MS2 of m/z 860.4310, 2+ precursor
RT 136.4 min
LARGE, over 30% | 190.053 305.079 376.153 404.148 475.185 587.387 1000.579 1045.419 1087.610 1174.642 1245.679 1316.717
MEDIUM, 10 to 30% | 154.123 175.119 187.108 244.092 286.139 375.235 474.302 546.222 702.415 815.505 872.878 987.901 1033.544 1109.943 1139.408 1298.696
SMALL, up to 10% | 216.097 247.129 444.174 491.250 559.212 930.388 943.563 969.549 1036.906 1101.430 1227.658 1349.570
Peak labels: 175.119 = y1+; 187.108 = int(VS); 190.053 = b1+; 286.139 = int(DVA); 305.079 = b2+; 375.235 = y3+; 376.153 = a3+; 404.148 = b3+; 474.302 = y4+; 475.185 = b4+; 546.222 = b5+; 587.387 = y5+; 702.415 = y6+; 815.505 = y7+; 943.563 = y8+; 1000.579 = y9+; 1087.610 = y10+; 1174.642 = y11+; 1227.658 = y12-H2O+; 1245.679 = y12+; 1298.696 = y13-H2O+; 1316.717 = y13+
Ranking:
1) [Acetyl]-M[Oxidation]DVAASSGQIDIVSLR (prob. 99%)
Mods: acetylation on the N-terminus and oxidation on M1
Monoisotopic mass: 1718.8509 Da
Precursor error: -2.0 ppm
Bond coverage: 14 of 15
Protein match: Uncharacterized protein (CHLRE_06g308100v5, A0A2K3DRF6)
Protein positions: 1-16
Precursor neutral mass: 1718.847 Da

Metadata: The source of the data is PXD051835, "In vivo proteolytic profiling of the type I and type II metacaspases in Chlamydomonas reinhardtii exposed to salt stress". Taxonomy: Chlamydomonas reinhardtii. Digestion of the proteins employed trypsin. Measurements were performed with Q Exactive HF as the instrument.